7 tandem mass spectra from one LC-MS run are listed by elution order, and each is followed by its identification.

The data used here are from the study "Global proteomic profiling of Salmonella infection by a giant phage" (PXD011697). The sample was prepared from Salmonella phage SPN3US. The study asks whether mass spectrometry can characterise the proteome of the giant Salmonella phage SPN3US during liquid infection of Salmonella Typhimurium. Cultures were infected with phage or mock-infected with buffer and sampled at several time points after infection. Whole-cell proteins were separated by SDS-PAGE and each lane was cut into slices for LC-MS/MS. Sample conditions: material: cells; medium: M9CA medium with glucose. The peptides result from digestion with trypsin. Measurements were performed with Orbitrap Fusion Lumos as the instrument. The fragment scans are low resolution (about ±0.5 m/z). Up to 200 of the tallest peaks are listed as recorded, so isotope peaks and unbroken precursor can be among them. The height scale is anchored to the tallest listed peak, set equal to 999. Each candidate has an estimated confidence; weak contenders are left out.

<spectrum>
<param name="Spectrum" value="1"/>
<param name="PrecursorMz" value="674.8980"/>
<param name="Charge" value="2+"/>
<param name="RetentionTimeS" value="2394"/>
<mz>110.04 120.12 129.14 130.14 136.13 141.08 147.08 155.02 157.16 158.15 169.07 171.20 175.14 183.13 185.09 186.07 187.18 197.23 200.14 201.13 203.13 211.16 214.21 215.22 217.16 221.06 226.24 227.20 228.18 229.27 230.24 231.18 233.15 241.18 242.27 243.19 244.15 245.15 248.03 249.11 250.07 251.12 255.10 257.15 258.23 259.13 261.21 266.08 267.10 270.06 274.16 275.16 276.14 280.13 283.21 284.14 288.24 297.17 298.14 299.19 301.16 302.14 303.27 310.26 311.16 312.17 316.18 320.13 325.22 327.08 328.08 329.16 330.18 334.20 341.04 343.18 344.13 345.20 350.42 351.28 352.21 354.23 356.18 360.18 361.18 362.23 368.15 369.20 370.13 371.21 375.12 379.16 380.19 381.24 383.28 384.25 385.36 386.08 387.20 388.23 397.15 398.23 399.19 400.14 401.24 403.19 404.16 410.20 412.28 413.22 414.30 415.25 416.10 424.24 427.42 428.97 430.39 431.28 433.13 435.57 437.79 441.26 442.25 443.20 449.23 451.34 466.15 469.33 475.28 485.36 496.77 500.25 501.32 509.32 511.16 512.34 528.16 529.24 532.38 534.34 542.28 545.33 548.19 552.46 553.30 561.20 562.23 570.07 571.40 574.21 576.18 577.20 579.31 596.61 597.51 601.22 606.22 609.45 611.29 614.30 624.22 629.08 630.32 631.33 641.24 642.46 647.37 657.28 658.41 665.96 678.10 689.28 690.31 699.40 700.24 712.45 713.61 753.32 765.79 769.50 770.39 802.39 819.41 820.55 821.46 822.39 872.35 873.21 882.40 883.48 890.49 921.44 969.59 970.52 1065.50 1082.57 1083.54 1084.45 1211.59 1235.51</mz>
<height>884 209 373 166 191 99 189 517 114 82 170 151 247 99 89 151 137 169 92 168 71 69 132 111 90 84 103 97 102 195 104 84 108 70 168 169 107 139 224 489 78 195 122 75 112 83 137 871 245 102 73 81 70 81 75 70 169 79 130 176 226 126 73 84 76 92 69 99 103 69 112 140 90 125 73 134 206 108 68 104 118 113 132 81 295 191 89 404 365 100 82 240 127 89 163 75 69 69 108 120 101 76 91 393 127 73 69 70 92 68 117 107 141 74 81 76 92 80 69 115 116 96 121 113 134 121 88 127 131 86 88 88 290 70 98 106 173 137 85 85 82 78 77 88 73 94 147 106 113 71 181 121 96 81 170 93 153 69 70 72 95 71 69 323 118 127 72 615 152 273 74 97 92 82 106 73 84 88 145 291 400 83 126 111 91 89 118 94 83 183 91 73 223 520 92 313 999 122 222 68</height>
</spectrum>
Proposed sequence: HQLSIGALKPGAR picked at isotope +1
How sure: 0.99
Modified residues: none; Molecular formula: C59H102N20O16; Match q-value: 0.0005; Order not shown by the fragments: H1-Q2, A7-K9, P10-A12
Fragment matches: 266.08 b2; 249.11 b2-NH3; 400.14 y4; 1082.57 y11; 361.18 b3-H2O; 769.50 y8; 175.14 y1; 379.16 b3; 248.03 b2-H2O; 969.59 y10; 562.23 b5-NH3; 449.23 b4-NH3; 401.24 y4 isotope; 579.31 b5; 466.15 b4; 802.39 b8-H2O; 712.45 y7

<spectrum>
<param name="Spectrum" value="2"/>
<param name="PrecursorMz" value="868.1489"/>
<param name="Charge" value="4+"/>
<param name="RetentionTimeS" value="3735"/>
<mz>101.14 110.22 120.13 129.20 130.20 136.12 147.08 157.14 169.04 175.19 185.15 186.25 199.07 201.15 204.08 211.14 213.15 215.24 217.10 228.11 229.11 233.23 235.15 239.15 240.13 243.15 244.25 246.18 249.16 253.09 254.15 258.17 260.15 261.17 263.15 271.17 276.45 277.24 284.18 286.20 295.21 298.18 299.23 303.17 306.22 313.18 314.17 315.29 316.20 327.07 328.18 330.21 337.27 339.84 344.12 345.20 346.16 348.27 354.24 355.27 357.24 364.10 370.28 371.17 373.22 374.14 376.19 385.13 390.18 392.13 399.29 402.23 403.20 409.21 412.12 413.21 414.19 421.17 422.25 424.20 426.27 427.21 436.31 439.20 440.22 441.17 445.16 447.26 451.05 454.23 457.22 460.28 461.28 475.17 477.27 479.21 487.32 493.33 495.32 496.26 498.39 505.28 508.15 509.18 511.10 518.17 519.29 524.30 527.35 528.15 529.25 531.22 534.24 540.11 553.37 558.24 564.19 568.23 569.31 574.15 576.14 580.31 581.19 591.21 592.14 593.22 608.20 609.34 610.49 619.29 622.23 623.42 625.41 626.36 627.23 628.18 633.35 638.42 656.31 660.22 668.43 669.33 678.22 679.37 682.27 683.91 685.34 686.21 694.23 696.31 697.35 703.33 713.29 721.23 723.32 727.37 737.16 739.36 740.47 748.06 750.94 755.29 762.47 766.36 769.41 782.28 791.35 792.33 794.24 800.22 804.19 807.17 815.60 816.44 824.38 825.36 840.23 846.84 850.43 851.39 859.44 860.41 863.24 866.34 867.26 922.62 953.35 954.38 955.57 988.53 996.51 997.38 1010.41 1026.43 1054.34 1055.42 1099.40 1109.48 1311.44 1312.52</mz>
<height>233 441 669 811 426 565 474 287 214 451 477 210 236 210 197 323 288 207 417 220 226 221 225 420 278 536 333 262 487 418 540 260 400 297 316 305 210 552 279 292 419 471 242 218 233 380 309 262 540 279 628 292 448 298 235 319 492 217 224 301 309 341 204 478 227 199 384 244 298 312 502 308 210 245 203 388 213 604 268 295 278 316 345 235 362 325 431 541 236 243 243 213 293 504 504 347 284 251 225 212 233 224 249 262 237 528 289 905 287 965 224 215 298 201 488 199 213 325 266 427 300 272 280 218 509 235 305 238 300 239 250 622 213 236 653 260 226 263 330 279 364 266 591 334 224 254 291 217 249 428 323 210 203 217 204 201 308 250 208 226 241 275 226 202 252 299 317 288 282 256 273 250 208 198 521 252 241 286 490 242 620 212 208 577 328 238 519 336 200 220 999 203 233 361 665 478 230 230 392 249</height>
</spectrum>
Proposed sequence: RPWQGAQETPSQQMLPAHDPDC[+57.0215]FLC[+57.0215]AGNTR picked at isotope +1
How sure: 0.98
Modified residues: carbamidomethylation on C22 and carbamidomethylation on C25; Molecular formula: C146H222N46O47S3; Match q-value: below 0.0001; Order not shown by the fragments: R1-P2, P10-Q12, Q13-M14, L15-F23, N28-T29
Fragment matches: 120.13 F immonium; 1054.34 b9; 678.22 y6; 447.26 y4; 254.15 b2; 518.17 y5; 824.38 b7; 953.35 b8; 477.27 b8 2+; 1055.42 b9 isotope; 175.19 y1; 696.31 b6; 313.18 b5 2+; 440.22 b3; 954.38 b8 isotope; 679.37 y6 isotope; 568.23 b4; 791.35 y7; 390.18 y3; 660.22 y6-H2O; 683.91 b12 2+; 825.36 b7 isotope; 922.62 y16 2+

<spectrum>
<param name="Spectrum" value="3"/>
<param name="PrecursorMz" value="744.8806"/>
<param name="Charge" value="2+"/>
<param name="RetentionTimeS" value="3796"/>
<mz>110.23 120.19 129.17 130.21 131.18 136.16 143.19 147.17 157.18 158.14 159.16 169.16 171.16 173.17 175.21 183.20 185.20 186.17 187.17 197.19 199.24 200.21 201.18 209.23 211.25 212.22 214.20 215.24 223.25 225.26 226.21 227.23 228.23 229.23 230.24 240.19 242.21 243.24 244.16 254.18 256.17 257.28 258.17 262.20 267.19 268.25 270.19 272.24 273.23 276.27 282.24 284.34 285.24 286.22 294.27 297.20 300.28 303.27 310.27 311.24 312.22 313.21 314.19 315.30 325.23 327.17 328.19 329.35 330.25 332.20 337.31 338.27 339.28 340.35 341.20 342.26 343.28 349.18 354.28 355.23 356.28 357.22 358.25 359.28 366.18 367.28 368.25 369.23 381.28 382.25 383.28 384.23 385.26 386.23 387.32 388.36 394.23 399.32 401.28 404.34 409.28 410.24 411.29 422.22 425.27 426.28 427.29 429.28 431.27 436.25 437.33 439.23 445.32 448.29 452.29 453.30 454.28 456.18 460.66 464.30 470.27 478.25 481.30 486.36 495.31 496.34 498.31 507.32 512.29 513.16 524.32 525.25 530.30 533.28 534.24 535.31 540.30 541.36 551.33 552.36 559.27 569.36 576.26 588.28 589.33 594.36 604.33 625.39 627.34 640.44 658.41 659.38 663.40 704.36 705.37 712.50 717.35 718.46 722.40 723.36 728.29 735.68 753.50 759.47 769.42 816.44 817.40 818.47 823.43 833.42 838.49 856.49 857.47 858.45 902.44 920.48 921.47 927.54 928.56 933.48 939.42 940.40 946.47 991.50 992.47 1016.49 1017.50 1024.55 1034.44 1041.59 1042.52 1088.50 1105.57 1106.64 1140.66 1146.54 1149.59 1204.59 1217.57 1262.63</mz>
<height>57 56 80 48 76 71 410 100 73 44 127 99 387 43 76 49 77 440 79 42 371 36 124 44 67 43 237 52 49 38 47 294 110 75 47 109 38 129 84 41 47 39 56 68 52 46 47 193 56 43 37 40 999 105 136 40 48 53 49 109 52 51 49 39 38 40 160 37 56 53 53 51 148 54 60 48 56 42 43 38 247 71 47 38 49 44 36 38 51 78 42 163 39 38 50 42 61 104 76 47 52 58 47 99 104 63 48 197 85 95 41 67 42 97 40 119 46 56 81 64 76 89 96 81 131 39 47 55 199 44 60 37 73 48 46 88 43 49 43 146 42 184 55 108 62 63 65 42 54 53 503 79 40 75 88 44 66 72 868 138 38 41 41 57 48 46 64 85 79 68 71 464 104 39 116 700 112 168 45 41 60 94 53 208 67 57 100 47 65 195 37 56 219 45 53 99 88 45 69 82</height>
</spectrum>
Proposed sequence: GINVNAPTPLW[+31.9898]M[+15.9949]K
How sure: 0.90
Modified residues: dioxidation on W11 and oxidation on M12; Molecular formula: C66H105N17O20S; Precursor error: +1.6 ppm; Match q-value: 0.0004; Order not shown by the fragments: G1-I2
Fragment matches: 285.24 b3; 722.40 y5; 920.48 y7; 143.19 a2; 171.16 b2; 356.28 a4; 1105.57 y9; 991.50 y8; 512.29 y3; 569.36 b6; 384.23 b4; 552.36 b6-NH3; 723.36 y5 isotope; 294.27 y2; 902.44 y7-H2O; 921.47 y7 isotope; 147.17 y1; 481.30 b5-NH3; 705.37 y5-NH3; 129.17 y1-H2O; 823.43 y6; 470.27 a5; 704.36 y5-H2O; 992.47 y8 isotope; 1088.50 y9-NH3; 267.19 b3-H2O; 498.31 b5; 1106.64 y9 isotope; 1204.59 y10; 513.16 y3 isotope; 551.33 b6-H2O; 625.39 y4; 385.26 b4 isotope

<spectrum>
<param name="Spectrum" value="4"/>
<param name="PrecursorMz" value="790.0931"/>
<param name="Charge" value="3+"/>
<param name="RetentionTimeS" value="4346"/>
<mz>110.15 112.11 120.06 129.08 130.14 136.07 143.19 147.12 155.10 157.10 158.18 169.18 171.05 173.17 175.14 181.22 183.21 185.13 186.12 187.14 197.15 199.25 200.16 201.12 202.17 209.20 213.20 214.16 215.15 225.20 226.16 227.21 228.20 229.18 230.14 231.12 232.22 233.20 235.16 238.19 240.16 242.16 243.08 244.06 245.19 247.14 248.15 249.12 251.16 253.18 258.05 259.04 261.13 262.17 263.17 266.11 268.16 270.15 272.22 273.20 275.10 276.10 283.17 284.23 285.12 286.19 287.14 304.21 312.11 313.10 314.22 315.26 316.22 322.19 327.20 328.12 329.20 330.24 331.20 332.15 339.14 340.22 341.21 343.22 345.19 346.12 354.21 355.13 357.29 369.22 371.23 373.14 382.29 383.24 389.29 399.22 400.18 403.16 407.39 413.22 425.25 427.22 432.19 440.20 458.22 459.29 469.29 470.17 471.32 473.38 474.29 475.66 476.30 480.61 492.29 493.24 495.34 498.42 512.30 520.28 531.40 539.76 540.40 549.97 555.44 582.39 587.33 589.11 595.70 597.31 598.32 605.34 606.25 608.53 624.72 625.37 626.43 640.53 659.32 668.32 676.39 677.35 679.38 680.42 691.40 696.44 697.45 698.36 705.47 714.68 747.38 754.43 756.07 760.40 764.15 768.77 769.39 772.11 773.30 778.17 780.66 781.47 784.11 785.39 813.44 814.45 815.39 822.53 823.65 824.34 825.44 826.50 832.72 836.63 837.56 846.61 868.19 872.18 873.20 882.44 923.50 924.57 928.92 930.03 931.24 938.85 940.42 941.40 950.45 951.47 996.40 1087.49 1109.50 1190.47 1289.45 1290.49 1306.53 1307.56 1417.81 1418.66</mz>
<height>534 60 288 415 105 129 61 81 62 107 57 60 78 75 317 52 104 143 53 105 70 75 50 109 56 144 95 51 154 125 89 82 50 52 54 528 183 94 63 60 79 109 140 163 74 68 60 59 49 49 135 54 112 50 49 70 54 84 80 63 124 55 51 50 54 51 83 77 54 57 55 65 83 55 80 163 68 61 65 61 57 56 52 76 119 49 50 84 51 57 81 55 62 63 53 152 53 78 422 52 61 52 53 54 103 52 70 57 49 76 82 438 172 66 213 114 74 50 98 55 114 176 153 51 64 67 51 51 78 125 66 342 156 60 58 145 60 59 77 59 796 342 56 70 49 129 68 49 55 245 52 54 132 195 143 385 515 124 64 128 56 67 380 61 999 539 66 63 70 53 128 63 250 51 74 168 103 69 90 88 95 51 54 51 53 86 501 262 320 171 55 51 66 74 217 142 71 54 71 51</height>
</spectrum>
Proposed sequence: RIELLAEDFSDKHHALFLGR picked at isotope +1
How sure: 0.99
Modified residues: none; Molecular formula: C107H167N31O30; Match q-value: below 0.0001; Order not shown by the fragments: R1-I2, L18-G19
Fragment matches: 813.44 y7; 676.39 y6; 814.45 y7 isotope; 110.15 H immonium; 940.42 b8; 475.66 y8 2+; 407.39 y7 2+; 129.08 a1; 768.77 b13-H2O 2+; 784.11 parent-H2O 3+; 605.34 y5; 677.35 y6 isotope; 950.45 y8; 175.14 y1; 120.06 F immonium; 941.40 b8 isotope; 714.68 y12 2+; 492.29 y4; 539.76 y9 2+; 951.47 y8 isotope; 846.61 b14 2+; 606.25 y5 isotope; 399.22 b3; 625.37 b5; 696.44 b6; 778.17 b13 2+; 825.44 b7; 597.31 y10 2+; 772.11 y13 2+; 345.19 y3; 242.16 a2; 157.10 y1-H2O; 512.30 b4; 923.50 b8-NH3; 882.44 b15 2+; 270.15 b2; 474.29 y4-H2O; 371.23 a3; 697.45 b6 isotope; 826.50 b7 isotope; 626.43 b5 isotope; 400.18 b3 isotope; 924.57 b8-NH3 isotope; 1087.49 b9; 253.18 b2-NH3

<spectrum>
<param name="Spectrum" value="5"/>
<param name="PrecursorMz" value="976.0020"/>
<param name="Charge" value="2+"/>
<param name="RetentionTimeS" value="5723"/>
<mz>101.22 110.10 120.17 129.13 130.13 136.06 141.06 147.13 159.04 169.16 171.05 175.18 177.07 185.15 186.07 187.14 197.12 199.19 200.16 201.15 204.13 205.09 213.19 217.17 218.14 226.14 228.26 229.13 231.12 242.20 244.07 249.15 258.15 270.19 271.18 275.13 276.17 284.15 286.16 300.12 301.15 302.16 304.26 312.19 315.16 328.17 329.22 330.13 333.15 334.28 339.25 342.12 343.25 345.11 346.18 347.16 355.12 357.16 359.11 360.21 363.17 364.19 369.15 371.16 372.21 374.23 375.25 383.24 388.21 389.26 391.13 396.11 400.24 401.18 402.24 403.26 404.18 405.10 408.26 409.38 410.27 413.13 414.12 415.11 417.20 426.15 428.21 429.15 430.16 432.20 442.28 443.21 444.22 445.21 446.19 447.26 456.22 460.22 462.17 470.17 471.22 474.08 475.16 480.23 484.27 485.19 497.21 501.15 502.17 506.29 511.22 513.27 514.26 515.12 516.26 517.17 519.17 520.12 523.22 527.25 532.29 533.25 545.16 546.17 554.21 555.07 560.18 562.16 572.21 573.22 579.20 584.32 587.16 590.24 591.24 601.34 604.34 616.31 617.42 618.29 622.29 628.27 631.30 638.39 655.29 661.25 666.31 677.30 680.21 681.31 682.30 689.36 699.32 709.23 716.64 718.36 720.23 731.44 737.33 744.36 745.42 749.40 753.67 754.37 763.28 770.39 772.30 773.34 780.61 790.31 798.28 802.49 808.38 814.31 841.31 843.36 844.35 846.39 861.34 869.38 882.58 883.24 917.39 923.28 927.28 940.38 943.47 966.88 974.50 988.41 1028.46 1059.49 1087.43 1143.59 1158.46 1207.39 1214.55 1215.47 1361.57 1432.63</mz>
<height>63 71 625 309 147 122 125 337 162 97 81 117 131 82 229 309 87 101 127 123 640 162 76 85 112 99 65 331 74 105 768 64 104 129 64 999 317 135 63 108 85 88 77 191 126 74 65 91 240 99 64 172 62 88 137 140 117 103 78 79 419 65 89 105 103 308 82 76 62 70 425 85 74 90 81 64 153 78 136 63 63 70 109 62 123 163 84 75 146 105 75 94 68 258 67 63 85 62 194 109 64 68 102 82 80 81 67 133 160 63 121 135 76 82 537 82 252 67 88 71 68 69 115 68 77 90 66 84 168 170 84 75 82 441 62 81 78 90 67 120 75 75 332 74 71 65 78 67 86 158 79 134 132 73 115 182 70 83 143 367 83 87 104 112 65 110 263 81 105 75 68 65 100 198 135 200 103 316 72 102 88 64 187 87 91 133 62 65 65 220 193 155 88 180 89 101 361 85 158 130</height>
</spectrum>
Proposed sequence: DAGFQAFADK[+57.0215]VLDAAVAGK
How sure: 0.90
Modified residues: carbamidomethylation on K10; Molecular formula: C87H135N23O28; Precursor error: +2.4 ppm; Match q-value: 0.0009; Order not shown by the fragments: D1-A2
Fragment matches: 275.13 y3; 244.07 b3; 204.13 y2; 120.17 F immonium; 516.26 y6; 590.24 b6; 391.13 b4; 363.17 a4; 744.36 y8; 1214.55 y12; 147.13 y1; 631.30 y7; 129.13 y1-H2O; 187.14 b2; 374.23 y4; 445.21 y5; 519.17 b5; 186.07 y2-H2O; 843.36 y9; 1143.59 y11; 573.22 b6-NH3; 572.21 b6-H2O; 159.04 a2; 502.17 b5-NH3; 681.31 y13 2+; 737.33 b7; 501.15 b5-H2O; 258.15 y3-NH3; 844.35 y9 isotope; 357.16 y4-NH3; 808.38 b8; 226.14 b3-H2O; 923.28 b9; 1215.47 y12 isotope; 428.21 y5-NH3; 745.42 y8 isotope; 517.17 y6 isotope; 375.25 y4 isotope; 790.31 b8-H2O; 720.23 b7-NH3; 446.19 y5 isotope; 520.12 b5 isotope; 591.24 b6 isotope

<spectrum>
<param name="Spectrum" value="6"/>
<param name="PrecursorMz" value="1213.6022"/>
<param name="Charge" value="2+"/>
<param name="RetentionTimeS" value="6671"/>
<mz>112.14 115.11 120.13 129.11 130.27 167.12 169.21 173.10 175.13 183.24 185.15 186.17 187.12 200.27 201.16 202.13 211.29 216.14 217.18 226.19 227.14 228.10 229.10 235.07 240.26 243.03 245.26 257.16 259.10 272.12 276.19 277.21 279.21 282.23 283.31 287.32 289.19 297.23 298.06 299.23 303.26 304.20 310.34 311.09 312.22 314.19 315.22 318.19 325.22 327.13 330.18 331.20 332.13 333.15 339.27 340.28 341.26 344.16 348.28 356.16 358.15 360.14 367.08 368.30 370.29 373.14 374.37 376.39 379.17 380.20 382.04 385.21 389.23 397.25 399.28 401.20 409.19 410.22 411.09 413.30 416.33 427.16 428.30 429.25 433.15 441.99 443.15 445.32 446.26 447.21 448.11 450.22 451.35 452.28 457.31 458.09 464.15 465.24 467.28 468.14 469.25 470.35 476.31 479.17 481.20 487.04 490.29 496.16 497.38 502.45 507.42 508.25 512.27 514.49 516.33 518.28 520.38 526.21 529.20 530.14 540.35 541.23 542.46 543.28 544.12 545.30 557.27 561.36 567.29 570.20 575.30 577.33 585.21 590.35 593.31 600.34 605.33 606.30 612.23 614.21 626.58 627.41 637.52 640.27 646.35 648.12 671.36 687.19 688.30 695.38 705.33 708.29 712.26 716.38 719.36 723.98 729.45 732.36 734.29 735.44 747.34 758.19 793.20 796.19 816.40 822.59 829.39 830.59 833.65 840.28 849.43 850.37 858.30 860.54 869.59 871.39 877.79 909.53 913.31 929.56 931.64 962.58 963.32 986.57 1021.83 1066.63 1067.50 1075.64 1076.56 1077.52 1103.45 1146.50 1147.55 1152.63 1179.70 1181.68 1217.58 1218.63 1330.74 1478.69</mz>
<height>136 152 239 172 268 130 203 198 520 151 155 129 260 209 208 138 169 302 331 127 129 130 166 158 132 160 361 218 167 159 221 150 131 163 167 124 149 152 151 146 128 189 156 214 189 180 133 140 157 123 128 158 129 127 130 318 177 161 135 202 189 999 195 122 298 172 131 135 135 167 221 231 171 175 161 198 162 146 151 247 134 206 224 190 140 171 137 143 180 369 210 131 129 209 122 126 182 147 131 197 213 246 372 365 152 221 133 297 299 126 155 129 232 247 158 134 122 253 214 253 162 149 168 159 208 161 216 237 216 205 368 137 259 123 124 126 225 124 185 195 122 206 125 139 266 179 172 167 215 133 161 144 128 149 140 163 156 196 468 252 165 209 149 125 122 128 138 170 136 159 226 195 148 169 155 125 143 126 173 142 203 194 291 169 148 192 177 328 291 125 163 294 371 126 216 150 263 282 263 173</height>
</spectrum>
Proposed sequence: NSPFDSQATFLAALLDEETVTR picked at isotope +1
How sure: 0.99
Modified residues: none; Molecular formula: C106H165N27O38; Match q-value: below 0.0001; Order not shown by the fragments: N1-F4, S6-F10, T19-V20
Fragment matches: 175.13 y1; 734.29 y6; 476.31 y4; 1075.64 y9; 1146.50 y10; 1217.58 y11; 1330.74 y12; 735.44 y6 isotope; 120.13 F immonium; 561.36 b5; 849.43 y7; 605.33 y5; 428.30 b4-H2O; 276.19 y2; 544.12 b5-NH3; 962.58 y8; 446.26 b4; 185.15 b2-NH3; 829.39 b8-H2O

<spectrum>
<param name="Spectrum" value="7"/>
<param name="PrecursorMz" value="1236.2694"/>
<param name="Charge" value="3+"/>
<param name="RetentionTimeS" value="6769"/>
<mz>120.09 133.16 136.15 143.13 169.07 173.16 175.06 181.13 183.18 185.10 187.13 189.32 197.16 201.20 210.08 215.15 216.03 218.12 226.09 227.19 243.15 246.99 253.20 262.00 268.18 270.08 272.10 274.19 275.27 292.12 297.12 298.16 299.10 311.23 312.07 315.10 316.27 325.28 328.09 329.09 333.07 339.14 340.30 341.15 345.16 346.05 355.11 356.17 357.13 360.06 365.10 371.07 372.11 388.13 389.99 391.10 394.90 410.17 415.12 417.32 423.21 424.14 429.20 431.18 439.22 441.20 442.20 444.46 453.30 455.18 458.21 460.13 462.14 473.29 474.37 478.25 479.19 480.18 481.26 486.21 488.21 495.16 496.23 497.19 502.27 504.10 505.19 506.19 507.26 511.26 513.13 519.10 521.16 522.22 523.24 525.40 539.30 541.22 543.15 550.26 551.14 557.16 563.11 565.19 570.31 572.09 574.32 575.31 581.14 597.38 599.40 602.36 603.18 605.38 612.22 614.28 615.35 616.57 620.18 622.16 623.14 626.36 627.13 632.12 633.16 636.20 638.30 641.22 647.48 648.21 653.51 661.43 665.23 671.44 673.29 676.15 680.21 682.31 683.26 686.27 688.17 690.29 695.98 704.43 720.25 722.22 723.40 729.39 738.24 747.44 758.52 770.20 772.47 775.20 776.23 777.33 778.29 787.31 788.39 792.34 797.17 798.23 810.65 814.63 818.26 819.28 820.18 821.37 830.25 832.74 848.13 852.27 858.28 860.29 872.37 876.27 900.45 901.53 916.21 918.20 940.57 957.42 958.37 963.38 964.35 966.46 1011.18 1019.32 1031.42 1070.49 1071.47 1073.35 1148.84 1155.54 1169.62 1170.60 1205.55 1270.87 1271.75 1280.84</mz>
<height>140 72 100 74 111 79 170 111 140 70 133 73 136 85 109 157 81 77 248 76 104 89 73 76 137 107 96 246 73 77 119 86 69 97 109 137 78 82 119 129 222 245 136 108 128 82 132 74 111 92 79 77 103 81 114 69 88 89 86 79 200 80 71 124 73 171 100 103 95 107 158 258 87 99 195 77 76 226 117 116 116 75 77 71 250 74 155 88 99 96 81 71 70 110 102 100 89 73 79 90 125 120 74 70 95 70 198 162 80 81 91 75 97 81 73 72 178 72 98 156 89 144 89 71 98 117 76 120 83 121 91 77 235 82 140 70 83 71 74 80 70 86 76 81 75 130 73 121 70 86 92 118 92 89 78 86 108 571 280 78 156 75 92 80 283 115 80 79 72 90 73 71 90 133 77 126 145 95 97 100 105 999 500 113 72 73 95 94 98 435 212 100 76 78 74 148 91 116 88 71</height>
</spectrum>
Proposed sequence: GFDNAC[+57.0215]PISGFIPVAAFC[+57.0215]GDPQNTVIGLNVNGEVR picked at isotope +1
How sure: 0.90
Modified residues: carbamidomethylation on C6 and carbamidomethylation on C18; Molecular formula: C162H249N45O51S2; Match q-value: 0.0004; Order not shown by the fragments: G1-A5, P7-G10, F11-T24, G32-E33
Fragment matches: 957.42 y9; 787.31 y7; 958.37 y9 isotope; 1070.49 y10; 788.39 y7 isotope; 460.13 y4; 274.19 y2; 665.23 b6; 1071.47 y10 isotope; 574.32 y5; 175.06 y1; 505.19 b5; 900.45 y8; 120.09 F immonium; 673.29 y6; 557.16 y5-NH3; 901.53 y8 isotope; 1019.32 b10; 858.28 b8-NH3; 292.12 a3; 1169.62 y11